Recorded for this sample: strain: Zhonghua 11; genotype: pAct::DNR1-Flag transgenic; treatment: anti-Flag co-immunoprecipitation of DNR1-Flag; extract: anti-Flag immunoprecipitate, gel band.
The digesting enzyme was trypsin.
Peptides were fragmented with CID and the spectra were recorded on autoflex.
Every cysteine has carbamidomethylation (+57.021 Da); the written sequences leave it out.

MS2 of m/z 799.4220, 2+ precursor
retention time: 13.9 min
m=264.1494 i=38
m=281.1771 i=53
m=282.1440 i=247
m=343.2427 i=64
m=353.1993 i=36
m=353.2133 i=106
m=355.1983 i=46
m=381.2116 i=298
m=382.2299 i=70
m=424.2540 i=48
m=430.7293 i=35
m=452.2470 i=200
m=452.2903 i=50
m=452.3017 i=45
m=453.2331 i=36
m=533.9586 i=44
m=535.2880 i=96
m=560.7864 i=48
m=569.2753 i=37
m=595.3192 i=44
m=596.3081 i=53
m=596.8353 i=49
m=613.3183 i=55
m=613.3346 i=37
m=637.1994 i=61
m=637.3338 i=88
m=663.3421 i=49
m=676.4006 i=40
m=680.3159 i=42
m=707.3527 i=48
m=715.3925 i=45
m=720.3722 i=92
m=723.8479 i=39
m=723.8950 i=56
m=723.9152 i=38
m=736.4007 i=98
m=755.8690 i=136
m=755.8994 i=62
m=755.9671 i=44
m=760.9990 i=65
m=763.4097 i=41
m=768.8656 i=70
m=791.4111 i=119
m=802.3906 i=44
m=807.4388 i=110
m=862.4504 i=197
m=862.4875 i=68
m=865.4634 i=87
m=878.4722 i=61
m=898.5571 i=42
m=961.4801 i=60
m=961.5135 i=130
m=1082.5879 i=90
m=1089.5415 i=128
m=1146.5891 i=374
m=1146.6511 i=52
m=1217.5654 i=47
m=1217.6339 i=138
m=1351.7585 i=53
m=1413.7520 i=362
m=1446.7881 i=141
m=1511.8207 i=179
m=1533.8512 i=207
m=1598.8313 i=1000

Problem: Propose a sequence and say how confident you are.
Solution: SPPVAGGAVAAGGAGALM(ox)K, very strong, 99%

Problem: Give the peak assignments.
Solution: 282.1440 (b3) | 381.2116 (b4) | 424.2540 (a5) | 452.2470 (b5) | 535.2880 (y5) | 637.3338 (b8) | 663.3421 (y7) | 720.3722 (y8) | 736.4007 (b9) | 755.8994 (y18(2+)) | 791.4111 (y9) | 807.4388 (b10) | 862.4504 (y10) | 878.4722 (b11) | 961.5135 (y11) | 1082.5879 (y14-64) | 1146.5891 (y14) | 1217.6339 (y15) | 1413.7520 (y17)

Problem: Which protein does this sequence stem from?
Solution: DUF3700 domain-containing protein (OSJNBb0036F07.11, Q84MQ0), residues 101 to 119 (not unique: other genes encoding it, 1).

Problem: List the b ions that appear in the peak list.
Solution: b3, b4, b5, b8, b9, b10 and b11.